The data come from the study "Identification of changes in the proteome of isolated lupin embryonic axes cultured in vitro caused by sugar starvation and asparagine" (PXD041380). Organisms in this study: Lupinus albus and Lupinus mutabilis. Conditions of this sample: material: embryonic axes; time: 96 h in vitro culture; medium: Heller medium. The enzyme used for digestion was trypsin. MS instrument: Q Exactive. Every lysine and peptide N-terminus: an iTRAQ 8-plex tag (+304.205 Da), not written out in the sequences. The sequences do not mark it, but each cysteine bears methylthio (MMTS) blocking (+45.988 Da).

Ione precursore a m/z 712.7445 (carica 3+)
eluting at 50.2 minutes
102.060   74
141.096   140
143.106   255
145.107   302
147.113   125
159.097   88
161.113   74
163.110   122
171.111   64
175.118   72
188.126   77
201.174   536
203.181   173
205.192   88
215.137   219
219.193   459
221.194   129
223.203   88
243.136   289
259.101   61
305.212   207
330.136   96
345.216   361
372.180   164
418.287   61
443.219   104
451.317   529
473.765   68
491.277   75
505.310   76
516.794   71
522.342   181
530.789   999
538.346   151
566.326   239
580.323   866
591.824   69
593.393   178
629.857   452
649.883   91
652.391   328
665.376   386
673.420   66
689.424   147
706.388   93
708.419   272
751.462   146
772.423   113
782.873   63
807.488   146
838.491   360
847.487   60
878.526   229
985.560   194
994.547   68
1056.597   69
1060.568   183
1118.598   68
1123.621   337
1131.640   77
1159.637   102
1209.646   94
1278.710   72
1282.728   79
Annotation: y1 = 451.317 | y3 = 593.393 | y4 = 708.419 | y5 = 807.488 | y6 = 878.526 | b3 = 689.424 | b3++ = 345.216 | b6++ = 473.765 | b7 = 1060.568 | b7++ = 530.789 | b8 = 1159.637 | b8++ = 580.323 | b9++ = 629.857 | b10++ = 665.376 | b12++ = 772.423 | a8 = 1131.640 | int. VA = 171.111 | whole tag = 305.212
Top candidate: RIN(+0.98)GEANVVAVN(+0.98)AAK, probability 98%
Mods: deamidation on N3 and deamidation on N12; Calculated mass: 2135.2160 Da; Precursor error: -2.0 ppm; Intensity explained: 44%; Backbone bonds with an ion: 9 of 14; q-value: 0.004; Neutral mass: 2135.212 Da; Order not fixed by the main ion series: R1-N3, G4-A6